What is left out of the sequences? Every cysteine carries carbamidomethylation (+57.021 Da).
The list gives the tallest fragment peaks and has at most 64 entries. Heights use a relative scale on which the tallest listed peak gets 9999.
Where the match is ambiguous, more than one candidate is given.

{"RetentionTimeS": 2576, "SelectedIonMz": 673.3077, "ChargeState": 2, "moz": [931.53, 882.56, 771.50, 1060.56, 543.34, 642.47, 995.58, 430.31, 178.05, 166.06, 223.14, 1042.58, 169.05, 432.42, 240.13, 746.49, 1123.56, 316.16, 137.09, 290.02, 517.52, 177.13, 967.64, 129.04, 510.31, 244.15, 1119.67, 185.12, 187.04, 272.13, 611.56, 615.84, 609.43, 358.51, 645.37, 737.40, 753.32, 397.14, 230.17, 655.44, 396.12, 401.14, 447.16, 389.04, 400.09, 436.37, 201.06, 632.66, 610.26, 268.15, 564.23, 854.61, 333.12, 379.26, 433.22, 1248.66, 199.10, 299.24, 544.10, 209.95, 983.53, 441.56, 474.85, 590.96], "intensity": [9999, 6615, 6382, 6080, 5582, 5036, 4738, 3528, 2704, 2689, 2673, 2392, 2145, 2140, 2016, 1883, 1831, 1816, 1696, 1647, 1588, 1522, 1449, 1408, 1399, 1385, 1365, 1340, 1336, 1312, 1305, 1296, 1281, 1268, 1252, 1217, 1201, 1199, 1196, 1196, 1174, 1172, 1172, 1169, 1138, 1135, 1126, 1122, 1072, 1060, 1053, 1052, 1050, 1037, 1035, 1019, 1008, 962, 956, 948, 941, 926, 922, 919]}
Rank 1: EGVECEVINMR(+10) (very high, 99%)
Modifications: a heavy SILAC label on R11; Elemental formula: C47[13C]6H90N12[15N]4O20S2; Theoretical neutral mass: 1344.6041 Da; Explained intensity: 38%; Cleavages seen: 9 of 10; Taxon: Homo sapiens; Precursor neutral mass: 1344.601 Da; Residues the ladder does not order: E1-G2
Fragment ions: 185.12 [y1], 316.16 [y2], 430.31 [y3], 543.34 [y4], 642.47 [y5], 771.50 [y6], 931.53 [y7], 1060.56 [y8], 187.04 [b2], 299.24 [y2-NH3], 1042.58 [y8-H2O], 169.05 [b2-H2O], 268.15 [b3-H2O]

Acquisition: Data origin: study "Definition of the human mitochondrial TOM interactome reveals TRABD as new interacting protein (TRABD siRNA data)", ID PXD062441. Species: Homo sapiens. Sample conditions: strain: HEK293 Flp-In T-REx; material: whole cell lysate; medium: SILAC DMEM high glucose with 10% dialyzed FBS; time: 72 h after siRNA transfection; silac mix: TRABD siRNA versus non-targeting siRNA. The digesting enzyme was trypsin. Measured on Orbitrap Ascend (HCD). MS2 resolution: low (0.5 m/z tolerance).